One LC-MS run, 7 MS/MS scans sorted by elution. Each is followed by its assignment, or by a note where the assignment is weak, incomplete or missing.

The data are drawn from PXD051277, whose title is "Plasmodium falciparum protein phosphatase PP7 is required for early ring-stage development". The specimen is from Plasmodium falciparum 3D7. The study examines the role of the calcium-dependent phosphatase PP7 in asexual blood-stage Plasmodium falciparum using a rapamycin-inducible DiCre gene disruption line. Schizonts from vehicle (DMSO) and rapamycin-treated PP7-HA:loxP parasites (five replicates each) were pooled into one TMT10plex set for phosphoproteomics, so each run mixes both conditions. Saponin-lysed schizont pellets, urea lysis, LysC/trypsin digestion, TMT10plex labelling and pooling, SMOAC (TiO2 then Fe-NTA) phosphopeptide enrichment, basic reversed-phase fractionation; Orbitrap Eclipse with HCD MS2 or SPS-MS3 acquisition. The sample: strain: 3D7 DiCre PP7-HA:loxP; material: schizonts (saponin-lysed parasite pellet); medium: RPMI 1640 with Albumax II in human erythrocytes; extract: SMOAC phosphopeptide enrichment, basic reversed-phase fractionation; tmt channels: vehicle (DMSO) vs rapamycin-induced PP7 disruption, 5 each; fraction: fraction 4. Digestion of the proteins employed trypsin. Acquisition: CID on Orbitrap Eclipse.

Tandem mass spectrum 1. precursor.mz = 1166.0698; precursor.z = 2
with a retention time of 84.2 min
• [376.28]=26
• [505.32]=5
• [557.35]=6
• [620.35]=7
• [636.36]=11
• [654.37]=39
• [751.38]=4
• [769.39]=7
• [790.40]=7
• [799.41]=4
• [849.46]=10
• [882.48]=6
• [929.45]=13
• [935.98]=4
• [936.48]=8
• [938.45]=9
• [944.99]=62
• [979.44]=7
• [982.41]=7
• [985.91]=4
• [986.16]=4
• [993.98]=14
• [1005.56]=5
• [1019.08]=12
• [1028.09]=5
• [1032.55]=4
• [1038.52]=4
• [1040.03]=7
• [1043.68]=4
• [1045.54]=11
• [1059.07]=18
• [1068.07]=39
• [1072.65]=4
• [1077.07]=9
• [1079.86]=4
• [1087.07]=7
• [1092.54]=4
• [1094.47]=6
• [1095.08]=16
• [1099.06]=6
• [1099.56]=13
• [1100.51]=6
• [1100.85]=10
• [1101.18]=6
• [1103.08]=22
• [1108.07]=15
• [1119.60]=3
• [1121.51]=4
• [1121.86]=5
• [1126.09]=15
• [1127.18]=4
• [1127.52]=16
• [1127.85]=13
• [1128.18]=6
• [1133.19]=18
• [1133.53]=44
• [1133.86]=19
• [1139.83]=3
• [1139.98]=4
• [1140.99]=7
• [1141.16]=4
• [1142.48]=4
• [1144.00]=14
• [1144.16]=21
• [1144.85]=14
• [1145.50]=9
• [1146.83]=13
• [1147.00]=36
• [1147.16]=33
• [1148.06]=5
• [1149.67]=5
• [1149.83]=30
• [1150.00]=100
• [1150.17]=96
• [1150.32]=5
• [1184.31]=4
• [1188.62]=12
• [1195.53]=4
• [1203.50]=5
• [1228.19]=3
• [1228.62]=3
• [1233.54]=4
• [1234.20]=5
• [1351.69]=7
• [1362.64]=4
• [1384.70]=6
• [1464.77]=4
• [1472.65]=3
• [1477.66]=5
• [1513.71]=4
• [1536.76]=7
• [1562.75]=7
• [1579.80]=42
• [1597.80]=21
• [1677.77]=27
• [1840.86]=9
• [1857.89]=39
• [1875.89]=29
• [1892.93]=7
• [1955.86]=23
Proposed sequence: (tmt)-DIVYERNS(ph)YIDYDK(tmt) (prob. 99%)
Modifications: a TMT 6/10/11-plex tag on the N-terminus, phosphorylation on S8 and a TMT 6/10/11-plex tag on K14
Theoretical neutral mass: 2330.1237 Da
Precursor mass error: +0.6 ppm
Peak annotations:
y1 376.28
y3 654.37
y4 769.39
y5 882.48
y6 1045.54
y13 2+ 993.98
b3 557.35
b5 849.46
b6 1005.56
b7 1119.60
b10 1562.75
b11 1677.77
b13 1955.86
y3-H2O 636.36
y4-H2O 751.38
y8-H3PO4 1228.62
y9-H3PO4 1384.70
y13-H3PO4 2+ 944.99
b8-H3PO4 1188.62
b9-H3PO4 1351.69
b10-H3PO4 1464.77
b11-H3PO4 1579.80
b11-H3PO4 2+ 790.40
b13-H3PO4 1857.89
b13-H3PO4 2+ 929.45

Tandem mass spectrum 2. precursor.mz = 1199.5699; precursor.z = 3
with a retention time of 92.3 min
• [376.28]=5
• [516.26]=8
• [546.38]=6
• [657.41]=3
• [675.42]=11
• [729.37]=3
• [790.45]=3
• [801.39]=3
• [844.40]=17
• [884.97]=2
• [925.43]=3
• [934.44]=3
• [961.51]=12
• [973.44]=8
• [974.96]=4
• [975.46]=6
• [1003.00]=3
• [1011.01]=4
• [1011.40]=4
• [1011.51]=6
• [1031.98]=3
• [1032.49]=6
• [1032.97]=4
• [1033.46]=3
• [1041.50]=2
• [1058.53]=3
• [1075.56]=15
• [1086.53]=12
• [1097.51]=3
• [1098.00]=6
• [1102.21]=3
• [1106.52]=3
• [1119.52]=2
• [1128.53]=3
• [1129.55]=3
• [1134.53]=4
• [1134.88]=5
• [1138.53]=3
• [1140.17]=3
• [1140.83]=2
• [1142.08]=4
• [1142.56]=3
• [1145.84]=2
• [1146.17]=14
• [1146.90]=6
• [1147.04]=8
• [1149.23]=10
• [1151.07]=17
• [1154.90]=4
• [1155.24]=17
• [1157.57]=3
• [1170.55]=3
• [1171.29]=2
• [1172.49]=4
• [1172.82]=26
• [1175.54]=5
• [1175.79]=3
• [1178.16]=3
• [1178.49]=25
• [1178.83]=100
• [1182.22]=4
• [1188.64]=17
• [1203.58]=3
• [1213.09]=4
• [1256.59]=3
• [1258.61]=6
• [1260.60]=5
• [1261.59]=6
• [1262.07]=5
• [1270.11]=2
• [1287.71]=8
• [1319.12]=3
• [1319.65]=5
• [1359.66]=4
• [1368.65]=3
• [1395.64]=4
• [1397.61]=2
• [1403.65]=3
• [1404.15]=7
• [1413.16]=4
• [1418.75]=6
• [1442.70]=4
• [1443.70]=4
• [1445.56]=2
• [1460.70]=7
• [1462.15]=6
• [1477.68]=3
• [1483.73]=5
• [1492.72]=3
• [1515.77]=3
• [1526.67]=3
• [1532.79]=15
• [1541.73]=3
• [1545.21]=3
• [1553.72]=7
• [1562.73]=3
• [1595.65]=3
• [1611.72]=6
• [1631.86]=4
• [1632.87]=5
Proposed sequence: (tmt)-NGDVNDEIATTTSS(ph)NHVNMVLNGNDEGIK(tmt) (prob. 45%); alternatively (tmt)-NGDVNDEIATTTS(ph)SNHVNMVLNGNDEGIK(tmt) (prob. 35%); alternatively (tmt)-NGDVNDEIATTT(ph)SSNHVNMVLNGNDEGIK(tmt) (prob. 15%)
The site of the modification is ambiguous.
Peak annotations for the first candidate:
y1 376.28
y3 546.38
y4 675.42
y5 790.45
y7 961.51
y8 1075.56
y9 1188.64
y10 1287.71
y11 1418.75
y12 1532.79
y13 1631.86
y14 2+ 884.97
y18 2+ 1119.52
b3 516.26
b5 729.37
b6 844.40
b7 973.44
b8 1086.53
b9 1157.57
b10 1258.61
b11 1359.66
b12 1460.70
y4-H2O 657.41
y8-NH3 1058.53
y12-NH3 1515.77
y23-NH3 2+ 1368.65
b12-H2O 1442.70
b16-H3PO4 2+ 934.44
b19-H3PO4 2+ 1106.52
b12-H2O M+1 1443.70
y13 M+1 1632.87

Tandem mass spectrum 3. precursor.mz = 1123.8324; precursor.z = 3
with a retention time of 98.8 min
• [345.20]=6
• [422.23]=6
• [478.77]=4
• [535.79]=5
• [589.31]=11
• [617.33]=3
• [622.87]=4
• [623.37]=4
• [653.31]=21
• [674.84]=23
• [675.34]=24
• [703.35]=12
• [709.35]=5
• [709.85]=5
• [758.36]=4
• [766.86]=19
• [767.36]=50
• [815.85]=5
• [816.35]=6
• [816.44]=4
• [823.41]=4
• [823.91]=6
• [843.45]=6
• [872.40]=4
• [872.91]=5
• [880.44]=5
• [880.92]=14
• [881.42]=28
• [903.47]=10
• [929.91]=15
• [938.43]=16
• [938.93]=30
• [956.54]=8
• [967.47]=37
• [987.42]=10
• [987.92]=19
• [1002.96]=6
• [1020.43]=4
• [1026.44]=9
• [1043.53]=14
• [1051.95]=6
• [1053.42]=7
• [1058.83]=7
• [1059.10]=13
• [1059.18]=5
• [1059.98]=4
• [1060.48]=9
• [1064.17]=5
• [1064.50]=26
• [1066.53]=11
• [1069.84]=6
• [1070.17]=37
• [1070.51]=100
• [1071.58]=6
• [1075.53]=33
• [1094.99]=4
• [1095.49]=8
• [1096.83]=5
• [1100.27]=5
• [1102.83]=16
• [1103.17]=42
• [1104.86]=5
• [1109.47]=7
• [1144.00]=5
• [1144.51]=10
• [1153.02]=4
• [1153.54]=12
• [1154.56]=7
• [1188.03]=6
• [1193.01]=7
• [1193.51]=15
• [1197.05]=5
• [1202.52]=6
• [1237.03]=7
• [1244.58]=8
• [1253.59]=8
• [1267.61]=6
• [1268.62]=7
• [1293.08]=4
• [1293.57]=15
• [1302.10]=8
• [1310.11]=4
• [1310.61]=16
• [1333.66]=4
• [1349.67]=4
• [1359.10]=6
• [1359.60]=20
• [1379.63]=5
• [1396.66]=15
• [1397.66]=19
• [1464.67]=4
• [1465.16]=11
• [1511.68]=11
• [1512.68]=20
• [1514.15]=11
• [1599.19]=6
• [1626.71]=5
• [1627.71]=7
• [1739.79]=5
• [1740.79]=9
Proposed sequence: (tmt)-DRNVEINYDS(ph)DIDDENSVSINPSM(ox)FR (prob. 99%)
Modifications: a TMT 6/10/11-plex tag on the N-terminus, phosphorylation on S10 and oxidation on M24
Theoretical neutral mass: 3368.4707 Da
Precursor mass error: +1.4 ppm
Peak annotations:
y5 653.31
y6 767.36
y7 880.44
y8 967.47
y9 1066.53
y11 1267.61
y12 1396.66
y13 1511.68
y14 1626.71
y15 1739.79
b1 345.20
b5 843.45
b5 2+ 422.23
b6 956.54
b6 2+ 478.77
b7 2+ 535.79
b8 2+ 617.33
b9 2+ 674.84
b11 2+ 815.85
b12 2+ 872.40
b13 2+ 929.91
b14 2+ 987.42
b21 2+ 1359.10
y5-CH4SO 589.31
y6-CH4SO 703.35
y7-CH4SO 816.44
y8-CH4SO 903.47
y12-NH3 1379.63
b10-H3PO4 2+ 709.35
b11-H3PO4 2+ 766.86
b12-H3PO4 2+ 823.41
b13-H3PO4 2+ 880.92
b14-H3PO4 2+ 938.43
b15-H3PO4 2+ 1002.96
b16-H3PO4 2+ 1059.98
b18-H3PO4 2+ 1153.02
b18-H2O 2+ 1193.01
b18-NH3 2+ 1193.51
b20-H2O 2+ 1293.08
b20-NH3 2+ 1293.57
b21-H3PO4 2+ 1310.11
b9 2+ M+1 675.34
b10-H3PO4 2+ M+1 709.85
b11 2+ M+1 816.35
b12-H3PO4 2+ M+1 823.91
b12 2+ M+1 872.91
b13-H3PO4 2+ M+1 881.42
b14-H3PO4 2+ M+1 938.93
b14 2+ M+1 987.92
b16-H3PO4 2+ M+1 1060.48
y11 M+1 1268.62
y12 M+1 1397.66
y13 M+1 1512.68
y14 M+1 1627.71
y15 M+1 1740.79

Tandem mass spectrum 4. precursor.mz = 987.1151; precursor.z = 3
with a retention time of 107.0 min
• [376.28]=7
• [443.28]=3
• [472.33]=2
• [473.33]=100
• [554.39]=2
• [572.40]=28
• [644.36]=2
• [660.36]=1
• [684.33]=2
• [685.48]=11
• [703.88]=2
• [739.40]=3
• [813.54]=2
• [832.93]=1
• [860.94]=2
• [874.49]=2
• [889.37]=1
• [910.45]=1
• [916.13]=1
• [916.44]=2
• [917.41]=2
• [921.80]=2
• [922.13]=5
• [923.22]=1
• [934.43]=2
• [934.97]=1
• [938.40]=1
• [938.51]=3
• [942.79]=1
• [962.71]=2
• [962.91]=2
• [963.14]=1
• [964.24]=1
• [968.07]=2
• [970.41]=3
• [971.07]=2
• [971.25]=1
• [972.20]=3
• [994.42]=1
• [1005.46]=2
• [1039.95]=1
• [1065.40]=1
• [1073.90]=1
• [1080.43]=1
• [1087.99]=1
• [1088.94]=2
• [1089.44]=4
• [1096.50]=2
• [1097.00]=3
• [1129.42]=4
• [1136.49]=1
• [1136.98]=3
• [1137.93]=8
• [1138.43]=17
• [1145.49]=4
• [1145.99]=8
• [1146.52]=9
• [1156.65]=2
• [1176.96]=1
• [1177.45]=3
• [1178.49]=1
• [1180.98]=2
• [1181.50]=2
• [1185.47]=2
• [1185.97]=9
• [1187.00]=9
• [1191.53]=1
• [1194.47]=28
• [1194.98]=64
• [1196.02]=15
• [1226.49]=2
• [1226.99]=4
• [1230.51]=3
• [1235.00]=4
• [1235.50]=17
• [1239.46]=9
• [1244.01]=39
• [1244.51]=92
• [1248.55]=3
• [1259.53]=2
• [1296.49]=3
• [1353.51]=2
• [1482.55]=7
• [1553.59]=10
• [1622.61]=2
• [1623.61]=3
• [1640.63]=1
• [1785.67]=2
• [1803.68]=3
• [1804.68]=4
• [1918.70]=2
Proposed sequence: (tmt)-NVSNS(ph)S(ph)NFGGEASYDNNQIVPK(tmt) (prob. 90%)
Modifications: a TMT 6/10/11-plex tag on the N-terminus, phosphorylation on S5, phosphorylation on S6 and a TMT 6/10/11-plex tag on K22
Theoretical neutral mass: 2958.3204 Da
Precursor mass error: +1.1 ppm
Peak annotations:
y1 376.28
y2 473.33
y3 572.40
y4 685.48
y5 813.54
y8 1156.65
y9 2+ 660.36
y10 2+ 703.88
y11 2+ 739.40
y14 2+ 860.94
b2 443.28
b4 644.36
b8 1239.46
b9 1296.49
b10 1353.51
b11 1482.55
b12 1553.59
b13 1640.63
b14 1803.68
b15 1918.70
y3-H2O 554.39
b7-H3PO4 994.42
b13-H2O 1622.61
b14-H2O 1785.67
b13-H2O M+1 1623.61
b14 M+1 1804.68

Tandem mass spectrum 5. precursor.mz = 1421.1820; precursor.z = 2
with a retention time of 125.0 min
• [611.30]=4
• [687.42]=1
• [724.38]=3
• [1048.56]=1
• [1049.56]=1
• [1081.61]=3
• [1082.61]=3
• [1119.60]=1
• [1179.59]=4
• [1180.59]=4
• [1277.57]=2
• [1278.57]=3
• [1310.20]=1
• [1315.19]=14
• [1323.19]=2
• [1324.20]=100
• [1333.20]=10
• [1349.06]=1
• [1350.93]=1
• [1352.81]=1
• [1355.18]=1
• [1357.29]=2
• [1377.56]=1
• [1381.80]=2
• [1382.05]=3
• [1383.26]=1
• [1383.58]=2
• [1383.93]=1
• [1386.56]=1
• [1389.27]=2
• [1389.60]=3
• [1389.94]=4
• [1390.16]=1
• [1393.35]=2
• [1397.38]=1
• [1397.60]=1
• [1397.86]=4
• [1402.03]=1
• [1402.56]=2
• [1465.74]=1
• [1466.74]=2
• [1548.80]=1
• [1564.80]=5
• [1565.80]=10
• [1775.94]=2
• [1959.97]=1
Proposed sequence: (tmt)-HEDIPNIASC(cam)VVPLS(ph)DES(ph)LK(tmt) (prob. 90%)
Modifications: a TMT 6/10/11-plex tag on the N-terminus, carbamidomethylation on C10, phosphorylation on S15, phosphorylation on S18 and a TMT 6/10/11-plex tag on K20
Theoretical neutral mass: 2840.3474 Da
Precursor mass error: +0.7 ppm
Peak annotations:
y8 1277.57
b3 611.30
b4 724.38
b7 1048.56
b8 1119.60
b11 1465.74
b12 1564.80
y4-H3PO4 687.42
y8-H3PO4 1179.59
b7 M+1 1049.56
y8-H3PO4 M+1 1180.59
y8 M+1 1278.57
b11 M+1 1466.74

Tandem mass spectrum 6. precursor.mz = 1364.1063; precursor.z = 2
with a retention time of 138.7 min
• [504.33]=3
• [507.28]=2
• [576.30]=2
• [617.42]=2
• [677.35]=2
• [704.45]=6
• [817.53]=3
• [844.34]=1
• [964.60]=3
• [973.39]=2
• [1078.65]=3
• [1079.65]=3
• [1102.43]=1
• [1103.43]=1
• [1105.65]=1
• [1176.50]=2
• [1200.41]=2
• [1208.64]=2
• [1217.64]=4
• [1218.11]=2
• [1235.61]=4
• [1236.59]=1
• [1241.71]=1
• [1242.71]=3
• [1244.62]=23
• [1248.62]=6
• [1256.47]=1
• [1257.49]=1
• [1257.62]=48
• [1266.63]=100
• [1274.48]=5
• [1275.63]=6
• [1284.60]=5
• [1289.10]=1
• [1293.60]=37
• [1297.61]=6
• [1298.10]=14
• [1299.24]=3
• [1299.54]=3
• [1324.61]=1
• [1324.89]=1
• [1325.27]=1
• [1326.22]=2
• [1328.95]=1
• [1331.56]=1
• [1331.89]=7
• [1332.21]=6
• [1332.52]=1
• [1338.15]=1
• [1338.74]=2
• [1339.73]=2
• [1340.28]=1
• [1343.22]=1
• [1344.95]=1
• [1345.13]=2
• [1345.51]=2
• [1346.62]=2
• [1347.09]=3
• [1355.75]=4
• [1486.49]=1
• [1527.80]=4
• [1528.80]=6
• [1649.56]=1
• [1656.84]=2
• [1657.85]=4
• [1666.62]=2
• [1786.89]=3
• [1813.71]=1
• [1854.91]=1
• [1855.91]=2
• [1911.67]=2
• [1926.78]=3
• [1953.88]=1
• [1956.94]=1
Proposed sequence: (tmt)-NYS(ph)TS(ph)EEGDNYNFLSIQK(tmt) (prob. 70%); alternatively (tmt)-NYST(ph)S(ph)EEGDNYNFLSIQK(tmt) (prob. 15%)
The site of the modification is ambiguous.
Peak annotations for the first candidate:
y2 504.33
y3 617.42
y4 704.45
y5 817.53
y6 964.60
y7 1078.65
y8 1241.71
y9 1355.75
y11 1527.80
y12 1656.84
b2 507.28
b7 1200.41
b10 1486.49
b11 1649.56
y14-H3PO4 1854.91
b3-H3PO4 576.30
b4-H3PO4 677.35
b5-H3PO4 844.34
b6-H3PO4 973.39
b7-H3PO4 1102.43
b9-H3PO4 1274.48
y7 M+1 1079.65
b7-H3PO4 M+1 1103.43
y11 M+1 1528.80
y12 M+1 1657.85
y14-H3PO4 M+1 1855.91

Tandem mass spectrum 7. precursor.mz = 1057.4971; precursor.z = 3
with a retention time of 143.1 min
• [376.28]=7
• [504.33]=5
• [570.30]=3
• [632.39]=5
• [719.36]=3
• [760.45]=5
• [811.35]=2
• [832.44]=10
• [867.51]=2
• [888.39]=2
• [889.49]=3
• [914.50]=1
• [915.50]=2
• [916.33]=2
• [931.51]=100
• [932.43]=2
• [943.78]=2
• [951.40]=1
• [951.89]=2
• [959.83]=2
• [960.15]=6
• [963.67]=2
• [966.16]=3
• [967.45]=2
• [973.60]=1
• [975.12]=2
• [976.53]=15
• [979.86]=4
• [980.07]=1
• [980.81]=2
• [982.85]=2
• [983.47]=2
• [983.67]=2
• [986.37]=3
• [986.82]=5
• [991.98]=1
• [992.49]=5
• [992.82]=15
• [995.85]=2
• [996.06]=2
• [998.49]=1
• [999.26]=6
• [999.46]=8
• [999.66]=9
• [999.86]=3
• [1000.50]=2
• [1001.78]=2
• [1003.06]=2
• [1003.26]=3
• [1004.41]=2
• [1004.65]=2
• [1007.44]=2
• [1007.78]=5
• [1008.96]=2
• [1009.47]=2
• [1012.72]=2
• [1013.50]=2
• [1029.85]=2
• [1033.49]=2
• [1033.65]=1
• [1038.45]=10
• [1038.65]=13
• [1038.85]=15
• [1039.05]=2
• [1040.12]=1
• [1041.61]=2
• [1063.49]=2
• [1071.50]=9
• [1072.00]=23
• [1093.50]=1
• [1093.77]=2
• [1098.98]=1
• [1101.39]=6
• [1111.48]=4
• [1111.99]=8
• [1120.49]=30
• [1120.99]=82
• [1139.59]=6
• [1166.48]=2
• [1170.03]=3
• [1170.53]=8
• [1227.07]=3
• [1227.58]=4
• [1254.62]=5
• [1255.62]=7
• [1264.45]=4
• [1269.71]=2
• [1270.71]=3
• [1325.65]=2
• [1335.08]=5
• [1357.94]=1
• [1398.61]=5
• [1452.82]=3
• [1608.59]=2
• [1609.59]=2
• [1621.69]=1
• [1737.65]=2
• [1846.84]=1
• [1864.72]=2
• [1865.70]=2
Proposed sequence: (tmt)-M(ox)DNILVPLQS(ph)LT(ph)DADYSEQQQK(tmt) (prob. 99%)
Modifications: a TMT 6/10/11-plex tag on the N-terminus, oxidation on M1, phosphorylation on S10, phosphorylation on T12 and a TMT 6/10/11-plex tag on K22
Theoretical neutral mass: 3169.4697 Da
Precursor mass error: -0.1 ppm
Peak annotations:
y1 376.28
y2 504.33
y3 632.39
y4 760.45
y5 889.49
y6 976.53
y7 1139.59
y7 2+ 570.30
y8 1254.62
y9 1325.65
y11 1621.69
y11 2+ 811.35
y13 2+ 951.40
y16 2+ 1120.49
y17 2+ 1170.03
b4 719.36
b5 832.44
b6 931.51
b9 1269.71
y16-H3PO4 2+ 1071.50
y16-H2O 2+ 1111.48
y16-NH3 2+ 1111.99
b6-CH4SO 867.51
y13 2+ M+1 951.89
y16-H3PO4 2+ M+1 1072.00
y17 2+ M+1 1170.53
y8 M+1 1255.62
b9 M+1 1270.71